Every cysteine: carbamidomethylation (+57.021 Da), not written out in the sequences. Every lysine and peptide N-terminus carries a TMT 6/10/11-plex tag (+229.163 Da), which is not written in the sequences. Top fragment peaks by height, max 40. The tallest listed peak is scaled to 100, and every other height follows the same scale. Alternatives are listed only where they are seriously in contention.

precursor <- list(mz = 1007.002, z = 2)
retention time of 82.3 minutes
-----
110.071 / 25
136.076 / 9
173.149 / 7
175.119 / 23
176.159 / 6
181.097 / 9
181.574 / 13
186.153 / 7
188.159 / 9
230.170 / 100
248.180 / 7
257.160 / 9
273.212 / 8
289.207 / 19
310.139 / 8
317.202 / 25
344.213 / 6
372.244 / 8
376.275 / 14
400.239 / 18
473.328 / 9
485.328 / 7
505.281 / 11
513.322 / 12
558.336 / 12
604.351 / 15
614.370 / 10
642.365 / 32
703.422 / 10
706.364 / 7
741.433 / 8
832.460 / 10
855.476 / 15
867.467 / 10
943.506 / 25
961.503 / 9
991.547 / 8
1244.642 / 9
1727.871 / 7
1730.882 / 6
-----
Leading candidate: SM(ox)LEVNYPM(ox)ENGIVR
Certainty: 90%
Theoretical neutral mass: 2011.9910 Da
Explained intensity: 53%
Cleavages seen: 4 of 14
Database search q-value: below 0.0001
Order not shown by the fragments: M2-E4, V5-E10, N11-V14
Ions assigned: imm. Y = 136.076, y1 = 175.119, tag ion = 230.170, y2-NH3 = 257.160, a1 = 289.207, b1 = 317.202, b2-CH4SO = 400.239, b3-CH4SO = 513.322, y5 = 558.336, b4-CH4SO = 642.365, b4 = 706.364, b5-CH4SO = 741.433, b6-CH4SO = 855.476, y8-CH4SO = 867.467

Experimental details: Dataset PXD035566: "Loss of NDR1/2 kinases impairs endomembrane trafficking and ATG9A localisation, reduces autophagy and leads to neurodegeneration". The origin of the sample is Mus musculus. Experimental condition: strain: C57BL/6J background; material: hippocampus; time: postnatal day 20; extract: total proteome (phospho-enrichment flow-through), high-pH reversed-phase fraction; tmt mix: 5 control and 5 Ndr1/2 double knockout hippocampi; fraction: high-pH fraction 4. Enzymatic digestion was performed using trypsin. Instrument and fragmentation method: Orbitrap Eclipse, HCD.